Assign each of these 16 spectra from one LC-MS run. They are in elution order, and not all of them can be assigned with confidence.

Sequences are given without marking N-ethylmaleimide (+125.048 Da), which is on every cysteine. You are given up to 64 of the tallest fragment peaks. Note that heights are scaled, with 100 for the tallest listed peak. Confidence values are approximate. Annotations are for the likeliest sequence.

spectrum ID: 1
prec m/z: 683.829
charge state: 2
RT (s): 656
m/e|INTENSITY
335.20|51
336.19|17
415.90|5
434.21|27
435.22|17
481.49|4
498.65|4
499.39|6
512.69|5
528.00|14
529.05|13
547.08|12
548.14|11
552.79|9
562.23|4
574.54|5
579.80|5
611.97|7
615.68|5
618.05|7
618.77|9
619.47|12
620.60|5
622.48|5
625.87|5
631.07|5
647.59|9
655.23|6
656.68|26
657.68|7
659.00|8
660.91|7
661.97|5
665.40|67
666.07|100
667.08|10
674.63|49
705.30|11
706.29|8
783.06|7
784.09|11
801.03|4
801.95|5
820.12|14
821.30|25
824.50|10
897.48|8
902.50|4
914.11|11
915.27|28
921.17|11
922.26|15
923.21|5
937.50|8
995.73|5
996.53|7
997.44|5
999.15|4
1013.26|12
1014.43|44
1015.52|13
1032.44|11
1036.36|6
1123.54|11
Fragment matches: 335.20 y3+; 434.21 y4+; 547.08 y5+; 705.30 y7+; 820.12 y8+; 921.17 y9+; 618.77 y12++; 660.91 b6+; 528.00 b5-H2O+; 801.03 b8-H2O+; 914.11 b9-H2O+; 915.27 b9-NH3+; 1013.26 b10-H2O+; 674.63 p-H2O++
Possible sequences:
#1 ENSNTDSALVSTK selected as M+1	0.98
Chemical formula: C54H92N16O25
Calculated monoisotopic mass: 1364.6420 Da
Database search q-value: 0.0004

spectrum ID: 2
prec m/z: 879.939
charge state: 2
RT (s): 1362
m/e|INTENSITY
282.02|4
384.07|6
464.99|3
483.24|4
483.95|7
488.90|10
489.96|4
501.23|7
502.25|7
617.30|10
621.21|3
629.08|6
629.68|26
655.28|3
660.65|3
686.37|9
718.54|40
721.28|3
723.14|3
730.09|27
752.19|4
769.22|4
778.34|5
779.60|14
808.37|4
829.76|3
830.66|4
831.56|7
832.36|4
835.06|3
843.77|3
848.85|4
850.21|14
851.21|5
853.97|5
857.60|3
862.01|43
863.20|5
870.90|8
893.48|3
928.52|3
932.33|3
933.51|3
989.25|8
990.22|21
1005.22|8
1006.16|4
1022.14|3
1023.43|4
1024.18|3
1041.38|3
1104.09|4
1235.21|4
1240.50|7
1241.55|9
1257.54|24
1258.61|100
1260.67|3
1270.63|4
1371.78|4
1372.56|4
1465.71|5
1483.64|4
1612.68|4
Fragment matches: 488.90 y4+; 617.30 y5+; 718.54 y6+; 831.56 y7+; 989.25 y9+; 1258.61 y12+; 629.68 y12++; 730.09 y14++; 501.23 b5+; 655.28 b7+; 928.52 b10+; 1041.38 b11+; 1270.63 b13+; 1483.64 b15+; 1240.50 y12-H2O+; 1241.55 y12-NH3+; 282.02 b3-H2O+; 483.24 b5-H2O+; 752.19 b8-H2O+; 1023.43 b11-H2O+; 1465.71 b15-H2O+; 870.90 p-H2O++; 489.96 y4+ 13C
Possible sequences:
#1 EAVSNPGN[Deamidated]GTITQNVEK	0.80
#2 EAVSNPGNGTITQNVEK selected as M+1	0.05
A deamidated peptide is hard to tell from a heavier isotope of the unmodified one.

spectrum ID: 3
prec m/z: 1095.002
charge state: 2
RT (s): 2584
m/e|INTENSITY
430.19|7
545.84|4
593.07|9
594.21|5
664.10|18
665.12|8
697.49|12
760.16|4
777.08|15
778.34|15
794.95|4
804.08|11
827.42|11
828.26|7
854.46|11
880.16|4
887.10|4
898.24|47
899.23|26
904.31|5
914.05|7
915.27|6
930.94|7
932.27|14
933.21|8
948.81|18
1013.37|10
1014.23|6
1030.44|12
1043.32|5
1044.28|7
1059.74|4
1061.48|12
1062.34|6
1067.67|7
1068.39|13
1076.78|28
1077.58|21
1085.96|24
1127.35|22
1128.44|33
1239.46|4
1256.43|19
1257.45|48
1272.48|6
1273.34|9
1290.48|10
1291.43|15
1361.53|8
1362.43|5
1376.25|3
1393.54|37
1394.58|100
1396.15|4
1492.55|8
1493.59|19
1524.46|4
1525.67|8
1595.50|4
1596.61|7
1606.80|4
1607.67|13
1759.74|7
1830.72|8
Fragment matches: 430.19 y4+; 593.07 y5+; 664.10 y6+; 827.42 y7+; 898.24 y8+; 1013.37 y9+; 1127.35 y10+; 1256.43 y11+; 1393.54 y12+; 697.49 y12++; 1492.55 y13+; 1606.80 y14+; 804.08 y14++; 854.46 y15++; 948.81 y17++; 1030.44 y18++; 932.27 b8+; 1061.48 b9+; 1290.48 b11+; 1361.53 b12+; 1524.46 b13+; 1595.50 b14+; 1239.46 y11-NH3+; 777.08 b7-H2O+; 778.34 b7-NH3+; 1043.32 b9-H2O+; 1044.28 b9-NH3+; 1272.48 b11-H2O+; 1273.34 b11-NH3+; 904.31 a8+; 665.12 y6+ 13C; 828.26 y7+ 13C; 899.23 y8+ 13C; 933.21 b8+ 13C; 1014.23 y9+ 13C; 1062.34 b9+ 13C; 1362.43 b12+ 13C
Possible sequences:
#1 EYTSTNVHENDAYAYAALR selected as M+1	0.98
Chemical formula: C95H138N26O34
Calculated monoisotopic mass: 2186.9869 Da
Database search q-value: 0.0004

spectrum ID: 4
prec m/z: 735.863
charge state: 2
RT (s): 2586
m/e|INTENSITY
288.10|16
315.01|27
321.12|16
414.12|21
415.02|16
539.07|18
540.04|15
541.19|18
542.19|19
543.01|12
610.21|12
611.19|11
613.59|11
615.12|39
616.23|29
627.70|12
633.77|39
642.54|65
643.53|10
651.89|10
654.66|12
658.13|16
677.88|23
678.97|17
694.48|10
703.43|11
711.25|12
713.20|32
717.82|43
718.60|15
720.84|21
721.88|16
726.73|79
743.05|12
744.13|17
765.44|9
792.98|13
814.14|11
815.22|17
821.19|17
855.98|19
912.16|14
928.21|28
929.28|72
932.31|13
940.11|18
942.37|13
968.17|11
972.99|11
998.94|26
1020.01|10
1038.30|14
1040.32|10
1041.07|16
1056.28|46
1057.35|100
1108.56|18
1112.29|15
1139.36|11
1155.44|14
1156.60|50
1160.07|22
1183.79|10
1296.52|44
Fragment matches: 288.10 y2+; 615.12 y4+; 743.05 y5+; 814.14 y6+; 929.28 y7+; 1057.35 y8+; 1156.60 y9+; 642.54 y10++; 315.01 b3+; 414.12 b4+; 542.19 b5+; 1296.52 b11+; 711.25 b7-NH3+; 726.73 p-H2O++
Possible sequences:
#1 DAQVQN[Deamidated]AQCVLR	0.40
#2 DAQVQNAQCVLR selected as M+1	0.40
#3 DAQVQNAQ[Deamidated]CVLR	0.10
A deamidated peptide is hard to tell from a heavier isotope of the unmodified one.

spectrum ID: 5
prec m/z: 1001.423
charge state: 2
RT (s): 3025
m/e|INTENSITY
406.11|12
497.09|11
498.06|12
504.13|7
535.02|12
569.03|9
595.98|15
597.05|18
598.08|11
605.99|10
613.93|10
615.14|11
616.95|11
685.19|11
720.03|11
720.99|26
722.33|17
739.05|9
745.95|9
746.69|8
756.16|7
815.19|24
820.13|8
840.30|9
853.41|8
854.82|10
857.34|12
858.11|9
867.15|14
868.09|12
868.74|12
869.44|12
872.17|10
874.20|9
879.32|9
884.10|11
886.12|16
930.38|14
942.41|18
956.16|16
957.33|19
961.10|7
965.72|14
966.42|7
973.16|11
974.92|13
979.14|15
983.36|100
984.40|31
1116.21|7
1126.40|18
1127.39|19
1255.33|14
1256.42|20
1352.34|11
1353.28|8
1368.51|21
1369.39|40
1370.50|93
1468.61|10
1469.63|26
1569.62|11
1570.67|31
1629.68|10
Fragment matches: 406.11 y3+; 535.02 y4+; 605.99 y5+; 720.99 y6+; 1126.40 y9+; 1255.33 y10+; 1369.39 y11+; 685.19 y11++; 1468.61 y12+; 1569.62 y13+; 879.32 y15++; 745.95 b7+; 1352.34 y11-NH3+; 615.14 b6-NH3+; 857.34 b8-H2O+; 1116.21 b10-NH3+; 1353.28 y11-NH3+ 13C
Possible sequences:
#1 ENGMTVNEEEFN[Deamidated]AEMQK selected as M+1	0.85
#2 something unlisted	0.15
Chemical formula: C81H125N21O34S2
Calculated monoisotopic mass: 1999.8139 Da

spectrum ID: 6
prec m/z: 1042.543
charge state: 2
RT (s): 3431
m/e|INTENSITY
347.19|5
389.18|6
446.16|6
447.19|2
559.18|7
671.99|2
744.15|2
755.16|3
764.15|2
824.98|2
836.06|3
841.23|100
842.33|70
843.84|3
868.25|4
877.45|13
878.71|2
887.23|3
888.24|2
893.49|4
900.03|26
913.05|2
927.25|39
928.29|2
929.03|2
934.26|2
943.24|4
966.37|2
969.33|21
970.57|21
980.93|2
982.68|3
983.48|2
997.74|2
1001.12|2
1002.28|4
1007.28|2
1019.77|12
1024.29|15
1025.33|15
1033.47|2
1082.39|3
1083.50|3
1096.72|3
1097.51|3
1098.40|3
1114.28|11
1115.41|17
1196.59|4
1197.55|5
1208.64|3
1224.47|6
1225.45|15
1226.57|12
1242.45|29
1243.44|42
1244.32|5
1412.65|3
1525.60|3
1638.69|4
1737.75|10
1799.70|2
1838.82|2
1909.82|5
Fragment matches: 347.19 y3+; 446.16 y4+; 559.18 y5+; 841.23 y8+; 969.33 y9+; 1082.39 y10+; 1197.55 y11+; 1412.65 y13+; 887.23 b9+; 1002.28 b10+; 1115.41 b11+; 1243.44 b12+; 1525.60 b15+; 1638.69 b16+; 1737.75 b17+; 1838.82 b18+; 1909.82 b19+; 1225.45 b12-H2O+; 447.19 y4+ 13C; 842.33 y8+ 13C; 888.24 b9+ 13C; 1226.57 b12-H2O+ 13C; 1244.32 b12+ 13C
Possible sequences:
#1 VVVDSGDSQN[Deamidated]LQPGQIVTAR	0.40
#2 VVVDSGDSQNLQ[Deamidated]PGQIVTAR	0.25
#3 VVVDSGDSQNLQPGQ[Deamidated]IVTAR	0.10
#4 VVVDSGDSQ[Deamidated]NLQPGQIVTAR	0.05
#5 something unlisted	0.20

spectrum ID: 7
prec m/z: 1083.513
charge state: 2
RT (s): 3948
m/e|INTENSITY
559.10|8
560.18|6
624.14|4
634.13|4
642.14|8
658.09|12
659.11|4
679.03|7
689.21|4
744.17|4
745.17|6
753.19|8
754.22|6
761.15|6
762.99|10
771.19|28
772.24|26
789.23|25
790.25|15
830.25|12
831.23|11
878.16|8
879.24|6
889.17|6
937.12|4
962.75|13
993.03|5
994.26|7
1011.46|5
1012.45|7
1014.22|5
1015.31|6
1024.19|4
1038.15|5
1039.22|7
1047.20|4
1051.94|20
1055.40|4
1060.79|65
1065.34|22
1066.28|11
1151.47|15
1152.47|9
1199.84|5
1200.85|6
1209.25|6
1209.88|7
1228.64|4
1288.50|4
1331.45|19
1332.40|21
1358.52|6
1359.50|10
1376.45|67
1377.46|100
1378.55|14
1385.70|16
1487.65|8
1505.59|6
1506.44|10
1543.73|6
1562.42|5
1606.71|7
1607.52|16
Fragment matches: -
Possible sequences: unknown

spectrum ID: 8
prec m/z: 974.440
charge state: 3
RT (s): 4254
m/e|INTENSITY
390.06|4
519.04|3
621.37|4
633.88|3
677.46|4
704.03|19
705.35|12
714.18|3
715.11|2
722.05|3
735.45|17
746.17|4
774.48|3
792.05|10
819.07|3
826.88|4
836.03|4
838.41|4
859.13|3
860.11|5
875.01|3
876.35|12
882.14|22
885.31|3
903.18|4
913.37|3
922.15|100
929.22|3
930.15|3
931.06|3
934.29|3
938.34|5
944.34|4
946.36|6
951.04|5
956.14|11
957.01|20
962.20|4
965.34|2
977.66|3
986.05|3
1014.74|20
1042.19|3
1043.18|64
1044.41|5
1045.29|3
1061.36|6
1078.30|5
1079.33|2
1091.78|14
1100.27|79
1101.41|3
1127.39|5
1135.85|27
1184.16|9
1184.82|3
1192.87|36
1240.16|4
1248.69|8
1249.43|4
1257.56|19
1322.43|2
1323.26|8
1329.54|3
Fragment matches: 774.48 y7+; 735.45 y13++; 792.05 y14++; 922.15 y16++; 986.05 y17++; 1014.74 y18++; 1043.18 y19++; 1100.27 y20++; 1135.85 y21++; 1192.87 y22++; 1257.56 y23++; 882.14 y24+++; 1078.30 b10+; 705.35 b6-NH3+; 1061.36 b10-NH3+; 876.35 b8-NH3+ or y24-H2O+++; 1079.33 b10+ 13C
Possible sequences:
#1 EFMENANGGQPYIDISNHEANLEEAK selected as M+1	0.70
#2 EFMENAN[Deamidated]GGQPYIDISNHEANLEEAK	0.25
A deamidated peptide is hard to tell from a heavier isotope of the unmodified one.

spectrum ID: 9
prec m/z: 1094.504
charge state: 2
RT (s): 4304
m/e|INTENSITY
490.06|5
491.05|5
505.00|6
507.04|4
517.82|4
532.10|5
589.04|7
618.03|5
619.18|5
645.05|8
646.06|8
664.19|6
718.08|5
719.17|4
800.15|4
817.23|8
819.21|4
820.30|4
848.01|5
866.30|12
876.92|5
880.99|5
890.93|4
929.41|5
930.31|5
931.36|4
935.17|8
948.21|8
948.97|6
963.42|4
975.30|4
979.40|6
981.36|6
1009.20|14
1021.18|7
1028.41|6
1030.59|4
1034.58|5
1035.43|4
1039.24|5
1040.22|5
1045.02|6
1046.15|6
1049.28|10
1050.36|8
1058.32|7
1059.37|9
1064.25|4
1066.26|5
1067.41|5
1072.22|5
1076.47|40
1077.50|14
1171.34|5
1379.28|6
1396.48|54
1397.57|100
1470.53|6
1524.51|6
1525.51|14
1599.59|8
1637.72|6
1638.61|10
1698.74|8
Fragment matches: 490.06 y3+; 589.04 y4+; 718.08 y5+; 1039.24 y8+; 1396.48 y11+; 1524.51 y12+; 1637.72 y13+; 876.92 y14++; 1009.20 y16++; 935.17 y7-NH3+; 532.10 b5-H2O+
Possible sequences:
#1 VATYDLKPEMSAYEVCDK selected as M+1	0.99
Chemical formula: C96H147N21O33S2
Calculated monoisotopic mass: 2185.9912 Da
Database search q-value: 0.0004

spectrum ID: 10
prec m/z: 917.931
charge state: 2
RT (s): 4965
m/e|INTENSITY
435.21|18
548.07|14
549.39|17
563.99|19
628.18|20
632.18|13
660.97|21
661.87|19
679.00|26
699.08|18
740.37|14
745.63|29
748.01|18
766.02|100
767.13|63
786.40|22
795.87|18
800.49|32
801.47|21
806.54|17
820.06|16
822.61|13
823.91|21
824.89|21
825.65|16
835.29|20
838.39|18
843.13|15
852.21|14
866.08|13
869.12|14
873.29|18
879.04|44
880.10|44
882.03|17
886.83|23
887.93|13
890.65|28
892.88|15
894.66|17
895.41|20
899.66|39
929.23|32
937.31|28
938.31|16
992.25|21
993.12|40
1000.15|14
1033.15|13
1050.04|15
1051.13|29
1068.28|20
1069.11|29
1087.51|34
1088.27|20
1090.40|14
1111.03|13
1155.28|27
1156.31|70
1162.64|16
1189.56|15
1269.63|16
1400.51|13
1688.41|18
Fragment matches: 563.99 y4+; 766.02 y6+; 879.04 y7+; 992.25 y8+; 1068.28 b9+; 660.97 b6-H2O+ or y5-H2O+; 679.00 y5+ or b6+; 1155.28 y9+ or b10+; 767.13 y6+ 13C
Possible sequences:
#1 EYGTDIYLISDEPYR selected as M+1	0.99
Chemical formula: C83H120N18O29
Calculated monoisotopic mass: 1832.8469 Da
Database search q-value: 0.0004

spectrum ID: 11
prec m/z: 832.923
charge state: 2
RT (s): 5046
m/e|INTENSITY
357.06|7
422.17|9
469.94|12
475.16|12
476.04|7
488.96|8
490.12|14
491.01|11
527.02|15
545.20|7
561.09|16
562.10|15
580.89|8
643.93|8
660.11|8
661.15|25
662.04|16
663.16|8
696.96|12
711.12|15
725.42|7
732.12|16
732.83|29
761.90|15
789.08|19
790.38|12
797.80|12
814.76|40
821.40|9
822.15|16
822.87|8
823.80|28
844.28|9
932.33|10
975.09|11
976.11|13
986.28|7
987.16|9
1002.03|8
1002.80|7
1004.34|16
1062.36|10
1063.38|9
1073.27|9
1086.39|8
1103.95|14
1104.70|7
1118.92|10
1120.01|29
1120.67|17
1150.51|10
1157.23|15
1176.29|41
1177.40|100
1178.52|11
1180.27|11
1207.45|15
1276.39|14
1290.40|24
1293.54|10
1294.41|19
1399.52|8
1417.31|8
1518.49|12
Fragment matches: 490.12 y4+; 561.09 y5+; 660.11 y6+; 789.08 y7+; 1062.36 y9+; 1176.29 y11+; 545.20 b6+; 1004.34 b10+; 357.06 b4-H2O+; 469.94 b5-H2O+; 527.02 b6-H2O+; 986.28 b10-H2O+; 1086.39 b11-NH3+
Possible sequences:
#1 AATMLGGSWEVATLEK selected as M+1	0.99
Chemical formula: C73H118N18O24S
Calculated monoisotopic mass: 1662.8287 Da
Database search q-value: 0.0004

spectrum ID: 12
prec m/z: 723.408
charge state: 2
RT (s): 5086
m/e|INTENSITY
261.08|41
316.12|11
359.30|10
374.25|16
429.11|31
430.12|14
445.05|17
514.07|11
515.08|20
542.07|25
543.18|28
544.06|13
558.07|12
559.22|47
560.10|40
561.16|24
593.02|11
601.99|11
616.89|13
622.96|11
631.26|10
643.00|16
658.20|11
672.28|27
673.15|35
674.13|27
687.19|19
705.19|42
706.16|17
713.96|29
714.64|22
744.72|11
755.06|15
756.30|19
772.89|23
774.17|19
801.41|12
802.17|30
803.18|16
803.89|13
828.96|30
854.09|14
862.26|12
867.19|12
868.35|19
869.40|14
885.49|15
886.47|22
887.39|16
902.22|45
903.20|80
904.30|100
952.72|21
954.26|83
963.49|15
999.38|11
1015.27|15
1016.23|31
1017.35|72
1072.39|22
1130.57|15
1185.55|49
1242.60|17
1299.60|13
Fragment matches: 261.08 y3+; 374.25 y4+; 445.05 y5+; 559.22 y6+; 672.28 y7+; 801.41 y8+; 902.22 y9+; 673.15 y13++; 316.12 b3+; 429.11 b4+; 999.38 b9+
Possible sequences:
#1 VSEIITELNALGGK selected as M+2	0.99
Chemical formula: C63H110N16O22
Calculated monoisotopic mass: 1442.7981 Da
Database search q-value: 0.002

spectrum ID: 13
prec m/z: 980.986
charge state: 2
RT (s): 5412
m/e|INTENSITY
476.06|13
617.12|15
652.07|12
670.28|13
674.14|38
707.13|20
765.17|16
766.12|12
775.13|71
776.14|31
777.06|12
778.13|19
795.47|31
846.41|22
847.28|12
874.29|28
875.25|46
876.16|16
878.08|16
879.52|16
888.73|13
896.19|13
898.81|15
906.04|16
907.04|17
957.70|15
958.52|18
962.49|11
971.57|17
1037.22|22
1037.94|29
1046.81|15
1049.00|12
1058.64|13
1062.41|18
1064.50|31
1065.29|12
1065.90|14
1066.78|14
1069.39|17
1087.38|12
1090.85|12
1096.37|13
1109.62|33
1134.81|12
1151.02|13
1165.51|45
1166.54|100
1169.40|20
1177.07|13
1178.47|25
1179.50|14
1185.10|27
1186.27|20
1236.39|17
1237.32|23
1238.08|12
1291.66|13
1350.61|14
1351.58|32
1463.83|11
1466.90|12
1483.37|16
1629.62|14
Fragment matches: 617.12 y5+; 674.14 y6+; 775.13 y7+; 874.29 y8+; 1037.22 y9+; 1165.51 y11+; 1236.39 y12+; 1350.61 y13+; 707.13 b6-NH3+; 778.13 b7-NH3+; 971.57 p-H2O++; 776.14 y7+ 13C
Possible sequences:
#1 SPFFMNAGAYVTGTQLQK selected as M+1	0.99
Chemical formula: C89H134N22O26S
Calculated monoisotopic mass: 1958.9560 Da
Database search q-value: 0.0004

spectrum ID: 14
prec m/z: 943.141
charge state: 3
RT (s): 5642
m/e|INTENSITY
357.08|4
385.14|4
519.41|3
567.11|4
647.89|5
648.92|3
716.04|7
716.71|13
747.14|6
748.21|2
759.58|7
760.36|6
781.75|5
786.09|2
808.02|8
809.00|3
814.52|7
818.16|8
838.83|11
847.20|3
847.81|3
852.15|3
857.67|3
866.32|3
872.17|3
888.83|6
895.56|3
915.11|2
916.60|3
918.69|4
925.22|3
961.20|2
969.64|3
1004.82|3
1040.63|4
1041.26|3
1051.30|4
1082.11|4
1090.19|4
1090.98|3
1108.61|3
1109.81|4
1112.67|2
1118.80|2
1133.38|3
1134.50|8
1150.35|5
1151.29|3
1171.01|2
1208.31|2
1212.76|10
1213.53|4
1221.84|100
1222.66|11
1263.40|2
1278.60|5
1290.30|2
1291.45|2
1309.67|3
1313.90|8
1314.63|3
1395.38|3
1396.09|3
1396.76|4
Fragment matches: 747.14 y6+; 818.16 y7+; 1133.38 y10+; 716.71 y13++; 838.83 y16++; 1221.84 y23++; 1313.90 y25++; 385.14 b4+; 1051.30 b10+; 1150.35 b11+; 1395.38 b14+; 847.20 b17++; 1004.82 b20++; 1212.76 y23-H2O++ or y23-NH3++; 748.21 y6+ 13C; 1151.29 b11+ 13C
Possible sequences:
#1 VTAIPEGFHVVGTSPNSPFAAVENTER selected as M+1	0.99
Chemical formula: C125H192N34O41
Calculated monoisotopic mass: 2825.3984 Da
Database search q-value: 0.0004

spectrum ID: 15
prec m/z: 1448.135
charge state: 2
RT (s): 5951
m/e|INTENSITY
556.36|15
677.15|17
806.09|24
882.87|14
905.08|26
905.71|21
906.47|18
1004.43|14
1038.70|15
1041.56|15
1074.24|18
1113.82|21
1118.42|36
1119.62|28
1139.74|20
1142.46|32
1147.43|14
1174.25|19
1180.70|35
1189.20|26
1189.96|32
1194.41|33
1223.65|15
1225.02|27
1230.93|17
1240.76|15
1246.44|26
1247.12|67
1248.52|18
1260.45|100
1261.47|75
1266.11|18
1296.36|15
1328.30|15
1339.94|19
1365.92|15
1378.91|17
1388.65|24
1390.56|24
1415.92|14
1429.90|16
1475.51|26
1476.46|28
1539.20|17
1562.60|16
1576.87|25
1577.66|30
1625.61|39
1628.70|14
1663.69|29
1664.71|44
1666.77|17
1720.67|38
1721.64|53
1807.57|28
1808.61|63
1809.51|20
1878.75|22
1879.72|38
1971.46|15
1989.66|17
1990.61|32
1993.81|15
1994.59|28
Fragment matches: 677.15 y7+; 806.09 y8+; 1004.43 y10+; 1118.42 y11+; 1260.45 y13+; 1388.65 y14+; 1475.51 y15+; 1663.69 y17+; 1720.67 y18+; 1807.57 y19+; 1878.75 y20+; 1993.81 y21+; 1194.41 y24++; 1339.94 y27++; 1174.25 b11+; 1989.66 b20+; 1119.62 y11+ 13C; 1261.47 y13+ 13C; 1476.46 y15+ 13C
Possible sequences:
#1 DTSGFYTEDASGSTSQAANVVEAMEAGAK selected as M+1	0.99
Chemical formula: C119H184N32O50S
Calculated monoisotopic mass: 2893.2560 Da
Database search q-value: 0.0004

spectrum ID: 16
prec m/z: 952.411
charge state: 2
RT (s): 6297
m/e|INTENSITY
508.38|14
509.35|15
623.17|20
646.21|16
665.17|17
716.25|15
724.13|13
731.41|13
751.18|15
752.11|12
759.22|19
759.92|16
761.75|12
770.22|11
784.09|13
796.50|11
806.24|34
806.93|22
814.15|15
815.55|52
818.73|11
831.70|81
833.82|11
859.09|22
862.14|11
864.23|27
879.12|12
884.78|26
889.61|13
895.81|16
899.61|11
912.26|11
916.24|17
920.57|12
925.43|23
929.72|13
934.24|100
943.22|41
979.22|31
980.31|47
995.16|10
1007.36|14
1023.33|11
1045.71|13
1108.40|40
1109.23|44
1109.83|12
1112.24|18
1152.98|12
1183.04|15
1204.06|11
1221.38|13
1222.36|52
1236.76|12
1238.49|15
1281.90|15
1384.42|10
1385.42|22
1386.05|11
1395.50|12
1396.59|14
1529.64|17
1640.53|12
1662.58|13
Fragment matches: 508.38 y3+; 623.17 y4+; 751.18 y5+; 979.22 y6+; 1108.40 y7+; 1221.38 y8+; 1384.42 y9+; 815.55 y12++; 859.09 y13++; 1395.50 b11+; 806.24 y12-H2O++; 943.22 p-H2O++
Possible sequences:
#1 WSTGSYLECQDFWR selected as M+1	0.98
Chemical formula: C87H115N21O26S
Calculated monoisotopic mass: 1901.8043 Da
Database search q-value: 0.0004

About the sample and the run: Digestion was done with trypsin. Run on Orbitrap Fusion Lumos, fragmented with CID. MS2 resolution: low (0.5 m/z tolerance).